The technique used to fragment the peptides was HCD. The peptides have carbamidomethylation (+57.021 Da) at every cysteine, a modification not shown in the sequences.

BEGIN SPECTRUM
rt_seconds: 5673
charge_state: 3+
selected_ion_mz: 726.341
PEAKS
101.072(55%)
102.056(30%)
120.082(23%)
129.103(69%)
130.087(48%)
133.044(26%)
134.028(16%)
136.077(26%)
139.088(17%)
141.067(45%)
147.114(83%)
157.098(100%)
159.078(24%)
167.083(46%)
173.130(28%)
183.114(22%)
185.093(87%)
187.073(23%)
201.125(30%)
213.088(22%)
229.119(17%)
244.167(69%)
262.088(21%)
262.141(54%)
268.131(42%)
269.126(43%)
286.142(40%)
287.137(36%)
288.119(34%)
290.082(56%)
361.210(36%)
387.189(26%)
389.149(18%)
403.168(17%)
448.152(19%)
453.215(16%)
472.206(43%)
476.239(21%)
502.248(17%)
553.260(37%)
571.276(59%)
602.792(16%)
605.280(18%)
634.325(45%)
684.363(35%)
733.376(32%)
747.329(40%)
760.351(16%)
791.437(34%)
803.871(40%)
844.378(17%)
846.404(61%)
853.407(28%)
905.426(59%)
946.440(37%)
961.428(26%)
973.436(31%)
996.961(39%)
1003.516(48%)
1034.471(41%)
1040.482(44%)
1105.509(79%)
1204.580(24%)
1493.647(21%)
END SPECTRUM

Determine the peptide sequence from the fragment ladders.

At charge 3+, a precursor m/z of 726.341 gives a neutral mass of 2176.001 Da.

y series, C-terminal residue first, counted from water plus a proton (19.018):
y1 147.114: +128.096 = K
y2 262.141: +115.027 = D
y3 361.210: +99.069 = V
y4 476.239: +115.029 = D
y5 605.280: +129.041 = E
y6 733.376: +128.096 = K
y8 905.426: +172.050 = maybe D + G; order not shown
y9 1034.471: +129.045 = E
y10 1105.509: +71.038 = A
y11 1204.580: +99.071 = V
y13 1493.647: +289.067 = maybe C(+57.02) + E; order not shown
From the final y ion to the whole peptide (MH+): 683.36 = an unassigned stretch

From a start of one proton (1.007), the b ions read from the N-terminal end:
b2 185.093: +184.086 = maybe P + S; order not shown
b3 286.142: +101.049 = T
b(n) 472.206: +186.064 = maybe W, or A + D, or E + G; order not shown
b(n) 571.276: +99.070 = V
b(n) 684.363: +113.087 = L/I
b(n) 973.436: +289.073 = maybe C(+57.02) + E; order not shown

These singly charged ions give only part of the sequence: [184.086 Da]T[186.064 Da]VL[289.073 Da]VAE[172.050 Da]KEDVDK. L is written for L/I.

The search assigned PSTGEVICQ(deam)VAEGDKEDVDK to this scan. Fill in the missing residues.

Gap 184.086 -> PS (184.085)
Gap 186.064 -> GE (186.064)
Gap 289.073 -> C(cam)Q(deam) (289.073)
Gap 172.050 -> GD (172.048)
The whole peptide comes to 2175.984 Da, against 2176.001 measured.

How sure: 0.99
Fragment assignments: 147.114 (y1), 262.141 (y2), 361.210 (y3), 476.239 (y4), 605.280 (y5), 733.376 (y6), 905.426 (y8), 453.215 (y8^2), 1034.471 (y9), 1105.509 (y10), 553.260 (y10^2), 1204.580 (y11), 602.792 (y11^2), 1493.647 (y13), 747.329 (y13^2), 803.871 (y14^2), 853.407 (y15^2), 946.440 (y17^2), 996.961 (y18^2), 1040.482 (y19^2), 185.093 (b2), 286.142 (b3), 472.206 (b5), 571.276 (b6), 684.363 (b7), 973.436 (b9), 129.103 (y1-H2O), 130.087 (y1-NH3), 167.083 (b2-H2O), 268.131 (b3-H2O), 157.098 (a2), 141.067 (internal TG-H2O), 159.078 (internal TG), 187.073 (internal GE), 201.125 (internal EV-CO), 229.119 (internal EV), 262.088 (internal CQ(deam)-CO), 288.119 (internal TGE), 290.082 (internal CQ(deam)), 387.189 (internal TGEV), 389.149 (internal CQ(deam)V), 403.168 (internal ICQ(deam)), 102.056 (imm. E), 133.044 (imm. C(cam))